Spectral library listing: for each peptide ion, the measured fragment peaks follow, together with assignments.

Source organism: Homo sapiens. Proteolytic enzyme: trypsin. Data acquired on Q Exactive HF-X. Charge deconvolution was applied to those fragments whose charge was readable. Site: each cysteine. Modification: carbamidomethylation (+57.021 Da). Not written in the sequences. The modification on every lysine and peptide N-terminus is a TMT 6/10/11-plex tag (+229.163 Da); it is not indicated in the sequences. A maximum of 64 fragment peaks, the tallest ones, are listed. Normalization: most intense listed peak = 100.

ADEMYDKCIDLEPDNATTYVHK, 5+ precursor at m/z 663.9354
102.055:9 (imm(E)) | 104.053:6 (imm(M)) | 110.071:10 (imm(H)) | 120.081:5 | 133.043:6 (imm(C(cam)))
136.076:44 (imm(Y)) | 175.119:5 | 185.092:7 (internal PD-CO) | 201.123:12 (internal ID-CO) | 213.087:12 (internal PD)
213.378:8 | 229.118:6 (internal ID) | 230.170:40 (cleaved tag) | 286.176:5 | 327.130:13 (internal PDN)
330.270:4 | 376.276:36 (y1) | 389.149:5 (internal CID) | 398.167:7 (internal PDNA) | 416.234:13 (b2)
487.262:7 | 513.335:63 (y2) | 545.278:25 (b3) | 569.267:6 | 612.404:23 (y3)
620.310:7 | 650.715:5 | 671.384:4 | 676.318:30 (b4) | 691.403:5
742.421:7 | 746.407:9 (internal DKCI) | 755.435:4 | 775.468:16 (y4) | 804.489:4
814.425:4 | 861.436:8 | 876.515:17 (y5) | 901.529:4 | 937.448:4
954.408:13 (b6) | 977.563:7 (y6) | 998.548:5 | 1026.498:4 | 1048.600:5 (y7)
1162.642:9 (y8) | 1277.668:10 (y9) | 1283.673:4 (a7) | 1311.667:42 (b7) | 1327.669:13
1356.712:6 (y10-H2O) | 1374.723:47 (y10) | 1380.688:10 | 1443.704:20 (a8) | 1471.698:31 (b8)
1544.683:4 | 1556.785:6 (a9) | 1584.782:5 (b9) | 1637.945:8 | 1699.809:100 (b10)
1812.893:11 (b11) | 1848.081:5 | 1941.939:13 (b12) | 2131.234:5
Conf.: confident, 99%

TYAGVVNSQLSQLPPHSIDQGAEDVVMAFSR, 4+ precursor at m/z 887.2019
101.071:9 (imm(Q)) | 110.071:19 (imm(H)) | 120.081:7 (imm(F)) | 175.119:11 (y1) | 202.082:8 (internal NS)
214.119:14 (internal VN) | 216.098:23 (internal SQ) | 230.170:21 (cleaved tag) | 235.119:8 (internal PH) | 312.130:5 (internal NSQ-H2O)
329.182:10 (internal SQL) | 330.141:7 (internal NSQ) | 331.218:5 (b1) | 332.172:5 (internal PPH) | 343.254:6
344.213:11 | 376.276:10 | 409.220:5 (y3) | 457.297:8 | 463.307:5
473.329:11 | 480.257:10 (y4) | 494.282:4 (b2) | 565.320:7 (b3) | 572.324:26
611.297:20 (y5) | 621.335:6 | 622.341:42 (b4) | 647.315:11 (internal PPHSID) | 683.466:5
685.409:5 | 693.415:17 (a5) | 710.365:22 (y6) | 721.409:100 (b5) | 800.436:82
809.435:19 (y7) | 820.477:60 (b6) | 859.472:21 | 869.457:8 | 924.460:11 (y8)
934.520:20 (b7) | 985.546:5 | 1003.540:11 (b8-H2O) | 1021.552:25 (b8) | 1053.505:7 (y9)
1132.588:5 (b9-NH3) | 1143.749:7 | 1147.501:13 | 1149.608:10 (b9) | 1181.561:12 (y11)
1262.696:13 (b10) | 1292.596:8 (y12-NH3) | 1309.621:12 (y12) | 1424.645:12 (y13) | 1537.730:8 (y14)
1624.762:11 (y15) | 1730.902:8 | 1761.824:21 (y16) | 1774.083:5 | 1858.871:17 (y17)
1937.916:12 (y18-H2O) | 1955.928:89 (y18) | 2660.438:6 | 3544.847:71
Conf.: confident, 99%

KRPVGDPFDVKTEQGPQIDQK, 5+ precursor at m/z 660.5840
101.071:10 (imm(Q)) | 102.055:7 (imm(E)) | 110.071:14 | 112.050:8 | 115.087:6
136.076:14 | 152.057:5 | 175.119:12 | 213.453:15 | 226.119:6
230.170:21 (cleaved tag) | 237.168:6 | 248.181:16 | 260.124:4 | 359.240:9
376.276:31 (y1) | 473.328:12 | 487.307:8 (y2-NH3) | 504.334:24 (y2) | 529.345:66
595.341:5 | 619.361:33 (y3) | 628.414:10 | 629.417:15 | 756.472:8
757.476:14 | 886.520:9 | 889.485:4 | 1092.640:27 | 1094.672:5 (b6-NH3)
1111.698:100 (b6) | 1120.634:63 | 1170.761:6 | 1205.722:11 | 1208.750:6 (b7)
1221.616:5 | 1233.718:41 | 1327.704:8 | 1396.783:25 | 1463.879:11
1470.848:30 (b9) | 1510.825:35 | 1573.806:8 | 1591.817:13 | 1607.843:7
1624.864:22 | 1725.915:6 | 1736.884:11 | 1753.908:16 | 1865.931:9
1882.951:9 | 1883.956:23 | 1927.173:25 (b11) | 1980.176:31 | 2028.216:9 (b12)
2108.131:6 | 2129.267:8 (a13) | 2157.264:30 (b13) | 2257.327:13 (a14) | 2285.323:34 (b14)
2325.325:15 (b15-NH3) | 2342.344:51 (b15) | 2540.457:10 | 2567.452:24 (b17)
Conf.: confident, 99%

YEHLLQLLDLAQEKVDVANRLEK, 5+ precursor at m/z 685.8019
101.071:4 (imm(Q)) | 110.071:16 (imm(H)) | 120.081:5 | 136.075:2 (imm(Y)) | 199.180:3
214.155:4 (internal LQ-CO) | 230.170:20 (cleaved tag) | 242.150:8 (internal LQ) | 315.259:6 | 342.202:3 (internal LLD)
343.254:34 | 355.233:3 (internal LLQ) | 376.275:10 (y1) | 414.327:4 | 442.322:47
493.283:5 | 505.318:5 (y2) | 522.276:22 (b2) | 555.406:33 | 573.308:4
573.416:7 | 618.402:4 (y3) | 631.340:16 (a3) | 659.335:100 (b3) | 668.490:3
744.423:9 (a4) | 772.419:45 (b4) | 812.471:3 | 857.508:4 (a5) | 885.192:3 (y19^3)
885.502:17 (b5) | 885.515:7 | 902.529:6 | 1013.561:33 (b6) | 1058.651:39 (y7)
1126.645:6 (b7) | 1173.678:4 (y8) | 1267.665:3 | 1352.714:5 | 1354.755:5 (b9)
1630.006:9 (y10) | 1759.047:3 (y11) | 1801.015:3 | 1887.105:11 (y12) | 1913.099:5
1917.106:3 | 1958.142:24 (y13) | 2029.127:9 | 2056.177:10 | 2071.226:37 (y14)
2142.211:5 | 2145.217:4 | 2169.230:4 (y15-NH3) | 2186.253:45 (y15) | 2257.305:3
2281.316:3 (y16-H2O) | 2299.337:50 (y16) | 2366.328:5 | 2383.351:3 | 2412.422:40 (y17)
2522.455:26 (y18-H2O) | 2540.480:23 (y18) | 2618.531:4 | 2654.566:4
Conf.: confident, 99%

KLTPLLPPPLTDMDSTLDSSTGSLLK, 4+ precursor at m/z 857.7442
104.053:3 (imm(M)) | 120.081:1 | 171.077:2 (internal ST-H2O) | 183.149:1 (internal PL-CO) | 187.144:1
189.087:1 (internal ST) | 195.113:2 (internal PP) | 203.066:1 (internal DS) | 211.144:1 (internal PL) | 217.082:2 (internal TD)
219.080:1 (internal DM-CO) | 230.170:6 (cleaved tag) | 247.075:2 (internal DM) | 308.197:1 (internal LPP) | 330.166:1 (internal LTD)
376.276:20 (y1) | 377.256:3 | 405.250:7 (internal LPPP) | 427.218:1 (internal PLTD) | 463.150:2 (internal TDMD)
488.287:2 | 489.360:18 (y2) | 506.298:2 (internal PPPLT) | 524.272:3 (internal PPLTD) | 587.428:1 (b1)
602.445:5 (y3) | 603.315:2 | 621.325:10 (internal PPPLTD) | 689.477:5 (y4) | 700.514:2 (b2)
746.499:10 (y5) | 770.339:2 | 801.561:9 (b3) | 847.547:6 (y6) | 867.393:5
898.559:1 | 934.579:4 (y7) | 983.703:8 (a5) | 1011.698:30 (b5) | 1019.450:1
1021.612:4 (y8) | 1028.689:1 | 1037.463:1 | 1056.684:4 | 1096.788:7 (a6)
1124.783:100 (b6) | 1136.637:5 (y9) | 1221.835:23 (b7) | 1224.774:2 | 1249.721:1 (y10)
1318.888:6 (b8) | 1337.859:1 | 1415.942:1 (b9) | 1453.889:5 | 1529.025:4 (b10)
1567.931:5 | 1612.062:1 (b11-H2O) | 1630.072:2 (b11) | 1727.088:1 (b12-H2O) | 1745.101:6 (b12)
1973.158:2 (b14-H2O) | 1991.168:1 (b14) | 3427.964:10 (precursor)
Conf.: confident, 99%